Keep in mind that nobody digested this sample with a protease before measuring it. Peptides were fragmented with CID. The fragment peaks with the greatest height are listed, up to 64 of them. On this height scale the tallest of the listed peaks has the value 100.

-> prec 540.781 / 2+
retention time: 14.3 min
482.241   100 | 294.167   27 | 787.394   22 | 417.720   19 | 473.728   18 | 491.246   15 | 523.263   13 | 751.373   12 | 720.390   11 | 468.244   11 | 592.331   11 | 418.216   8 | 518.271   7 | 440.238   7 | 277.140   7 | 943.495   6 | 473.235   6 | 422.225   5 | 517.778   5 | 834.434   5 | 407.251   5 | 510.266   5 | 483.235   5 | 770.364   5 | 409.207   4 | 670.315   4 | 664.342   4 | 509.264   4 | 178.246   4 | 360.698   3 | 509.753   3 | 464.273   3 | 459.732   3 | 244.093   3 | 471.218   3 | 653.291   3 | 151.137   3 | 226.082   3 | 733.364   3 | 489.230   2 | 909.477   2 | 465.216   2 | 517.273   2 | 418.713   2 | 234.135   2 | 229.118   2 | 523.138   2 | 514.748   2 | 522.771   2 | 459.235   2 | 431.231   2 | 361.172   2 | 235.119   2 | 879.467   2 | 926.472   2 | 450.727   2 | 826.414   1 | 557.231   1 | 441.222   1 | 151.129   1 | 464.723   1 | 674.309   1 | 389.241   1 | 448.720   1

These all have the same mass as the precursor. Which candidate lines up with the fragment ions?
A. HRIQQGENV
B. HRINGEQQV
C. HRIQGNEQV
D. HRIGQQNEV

D

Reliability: 0.99
Fragment annotation: {"361.17": "y3", "489.23": "y4", "674.31": "y6", "787.39": "y7", "943.50": "y8", "294.17": "b2", "407.25": "b3", "464.27": "b4", "592.33": "b5", "720.39": "b6", "360.70": "b6++", "834.43": "b7", "417.72": "b7++", "482.24": "b8++", "229.12": "y2-H2O", "471.22": "y4-H2O", "770.36": "y7-NH3", "926.47": "y8-NH3", "277.14": "b2-NH3", "389.24": "b3-H2O", "409.21": "b7-NH3++", "473.24": "b8-H2O++", "473.73": "b8-NH3++", "226.08": "int. NE-H2O", "244.09": "int. NE"}